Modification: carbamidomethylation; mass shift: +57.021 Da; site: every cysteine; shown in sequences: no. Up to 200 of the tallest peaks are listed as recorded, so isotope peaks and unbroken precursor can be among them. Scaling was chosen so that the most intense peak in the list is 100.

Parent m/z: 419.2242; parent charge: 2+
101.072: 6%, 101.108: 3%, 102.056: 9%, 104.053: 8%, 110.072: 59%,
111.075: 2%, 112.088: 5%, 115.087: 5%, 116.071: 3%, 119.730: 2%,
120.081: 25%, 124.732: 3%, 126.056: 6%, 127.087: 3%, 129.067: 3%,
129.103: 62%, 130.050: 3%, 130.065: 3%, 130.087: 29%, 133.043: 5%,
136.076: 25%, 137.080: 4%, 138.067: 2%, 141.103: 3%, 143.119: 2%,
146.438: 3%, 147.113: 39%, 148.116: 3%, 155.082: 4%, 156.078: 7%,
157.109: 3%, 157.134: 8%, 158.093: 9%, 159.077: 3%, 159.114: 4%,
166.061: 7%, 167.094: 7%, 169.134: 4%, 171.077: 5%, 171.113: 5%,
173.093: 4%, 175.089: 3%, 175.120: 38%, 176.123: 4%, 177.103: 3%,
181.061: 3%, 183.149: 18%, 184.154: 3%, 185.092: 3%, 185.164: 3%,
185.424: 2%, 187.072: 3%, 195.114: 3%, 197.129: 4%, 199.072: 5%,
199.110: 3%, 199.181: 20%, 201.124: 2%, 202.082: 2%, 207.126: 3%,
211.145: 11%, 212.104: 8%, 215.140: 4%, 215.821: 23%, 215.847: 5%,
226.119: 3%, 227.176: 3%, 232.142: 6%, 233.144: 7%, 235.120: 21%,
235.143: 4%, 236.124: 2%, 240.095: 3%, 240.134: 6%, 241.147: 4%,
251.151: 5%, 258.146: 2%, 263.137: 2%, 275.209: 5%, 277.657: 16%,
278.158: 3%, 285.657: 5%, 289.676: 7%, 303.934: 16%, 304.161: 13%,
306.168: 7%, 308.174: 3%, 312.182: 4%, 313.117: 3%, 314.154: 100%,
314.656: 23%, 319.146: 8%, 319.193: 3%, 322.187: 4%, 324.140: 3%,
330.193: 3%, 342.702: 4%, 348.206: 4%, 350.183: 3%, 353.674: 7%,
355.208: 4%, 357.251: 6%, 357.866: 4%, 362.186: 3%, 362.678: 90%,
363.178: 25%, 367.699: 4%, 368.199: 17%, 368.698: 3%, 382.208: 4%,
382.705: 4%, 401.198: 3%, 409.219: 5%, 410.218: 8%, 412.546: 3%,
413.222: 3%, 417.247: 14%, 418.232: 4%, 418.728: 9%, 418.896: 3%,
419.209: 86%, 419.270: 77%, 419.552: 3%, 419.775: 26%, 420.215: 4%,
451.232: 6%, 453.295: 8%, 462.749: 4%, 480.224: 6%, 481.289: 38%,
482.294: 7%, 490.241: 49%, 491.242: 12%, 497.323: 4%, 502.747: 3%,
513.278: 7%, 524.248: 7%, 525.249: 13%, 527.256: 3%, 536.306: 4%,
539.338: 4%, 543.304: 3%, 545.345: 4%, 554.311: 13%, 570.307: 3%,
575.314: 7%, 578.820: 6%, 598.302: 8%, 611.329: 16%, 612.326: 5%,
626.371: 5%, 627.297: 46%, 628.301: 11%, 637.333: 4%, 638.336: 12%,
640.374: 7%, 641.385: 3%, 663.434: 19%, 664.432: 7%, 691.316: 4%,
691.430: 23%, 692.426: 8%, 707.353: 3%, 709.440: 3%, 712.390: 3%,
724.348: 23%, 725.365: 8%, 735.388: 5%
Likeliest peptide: IPHPSMR (70%)
Observed mass: 836.434 Da
Matched peaks:
ion	m/z
y1	175.12
y4	490.24
y5	627.30
y5++	314.15
y6	724.35
y6++	362.68
b2	211.15
b3	348.21
y1-H2O	157.11
y1-NH3	158.09
y6-H2O++	353.67
b3-H2O	330.19
a2	183.15
precursor-H2O++	410.22
imm. M	104.05
imm. H	110.07
imm. R-NH3	112.09
imm. H 13C	111.08
y1 13C	176.12
a2 13C	184.15
y5++ 13C	314.66
y6++ 13C	363.18
y4 13C	491.24
y5 13C	628.30

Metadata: The sample was taken from Mus musculus. Experimental condition: genotype: wild type; health: healthy. The sample was digested using trypsin. Instrument: Q Exactive HF-X (fragmentation by HCD).